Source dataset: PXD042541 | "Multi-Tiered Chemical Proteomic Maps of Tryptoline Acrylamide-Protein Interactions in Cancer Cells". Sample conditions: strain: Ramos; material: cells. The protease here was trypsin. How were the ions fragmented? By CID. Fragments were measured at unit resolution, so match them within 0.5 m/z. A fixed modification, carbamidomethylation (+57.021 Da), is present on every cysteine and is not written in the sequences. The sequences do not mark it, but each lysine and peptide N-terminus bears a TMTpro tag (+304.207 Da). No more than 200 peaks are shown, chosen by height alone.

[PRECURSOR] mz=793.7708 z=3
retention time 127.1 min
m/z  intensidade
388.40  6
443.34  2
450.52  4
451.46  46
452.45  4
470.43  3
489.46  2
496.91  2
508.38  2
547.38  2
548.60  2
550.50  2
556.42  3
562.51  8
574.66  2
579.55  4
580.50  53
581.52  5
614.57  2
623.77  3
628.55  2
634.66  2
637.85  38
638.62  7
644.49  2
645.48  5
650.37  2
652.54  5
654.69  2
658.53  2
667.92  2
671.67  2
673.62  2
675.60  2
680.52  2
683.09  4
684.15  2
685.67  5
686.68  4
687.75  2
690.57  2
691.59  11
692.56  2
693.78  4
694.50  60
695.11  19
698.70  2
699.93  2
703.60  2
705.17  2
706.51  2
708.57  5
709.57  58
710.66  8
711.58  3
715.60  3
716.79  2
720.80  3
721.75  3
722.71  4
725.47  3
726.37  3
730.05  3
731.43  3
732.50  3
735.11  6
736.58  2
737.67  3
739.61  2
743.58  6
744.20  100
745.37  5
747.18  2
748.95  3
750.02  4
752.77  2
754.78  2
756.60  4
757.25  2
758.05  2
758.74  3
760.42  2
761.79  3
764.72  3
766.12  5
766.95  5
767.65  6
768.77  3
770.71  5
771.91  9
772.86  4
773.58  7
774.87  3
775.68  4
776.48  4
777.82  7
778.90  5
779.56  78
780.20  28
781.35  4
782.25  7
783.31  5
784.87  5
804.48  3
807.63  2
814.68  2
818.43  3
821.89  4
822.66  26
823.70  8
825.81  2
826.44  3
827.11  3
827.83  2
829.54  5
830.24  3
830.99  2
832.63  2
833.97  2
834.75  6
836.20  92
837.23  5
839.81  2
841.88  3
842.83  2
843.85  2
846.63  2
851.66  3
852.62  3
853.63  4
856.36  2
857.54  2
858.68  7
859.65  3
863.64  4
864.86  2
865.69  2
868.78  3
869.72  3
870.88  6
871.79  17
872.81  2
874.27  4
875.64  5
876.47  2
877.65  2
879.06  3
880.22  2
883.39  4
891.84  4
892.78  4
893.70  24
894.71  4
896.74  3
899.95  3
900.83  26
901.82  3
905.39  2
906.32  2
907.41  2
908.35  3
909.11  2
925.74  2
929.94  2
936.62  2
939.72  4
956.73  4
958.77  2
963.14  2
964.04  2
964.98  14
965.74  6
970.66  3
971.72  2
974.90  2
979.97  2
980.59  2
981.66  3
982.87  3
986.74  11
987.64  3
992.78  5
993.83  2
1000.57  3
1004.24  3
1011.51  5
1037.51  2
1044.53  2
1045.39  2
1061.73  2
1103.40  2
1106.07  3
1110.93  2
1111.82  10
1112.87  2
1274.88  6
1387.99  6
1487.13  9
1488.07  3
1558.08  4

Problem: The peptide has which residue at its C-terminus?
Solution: Lysine (K)

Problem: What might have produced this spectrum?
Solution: LAYSEAGDYLVAIEEK - 0.99

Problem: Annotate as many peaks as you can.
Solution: 744.20 b11 2+ | 836.20 b13 2+ | 779.56 b12 2+ | 694.50 b10 2+ | 709.57 y3 | 580.50 y2 | 451.46 y1 | 637.85 b9 2+ | 900.83 b14 2+ | 822.66 y4 | 893.70 y5 | 964.98 b15 2+ | 691.59 y3-H2O | 1111.82 b8 | 823.70 y4 M+1 | 562.51 y2-H2O | 710.66 y3 M+1 | 581.52 y2 M+1 | 652.54 b3 | 992.78 y6 | 452.45 y1 M+1 | 939.72 b6 | 894.71 y5 M+1 | 739.61 b4 | 489.46 b2 | 993.83 y6 M+1 | 1112.87 b8 M+1 | 692.56 y3-H2O M+1

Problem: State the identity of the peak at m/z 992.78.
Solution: You are looking at y6 at m/z 992.78, which corresponds to the last 6 residues (VAIEEK), charge 1+.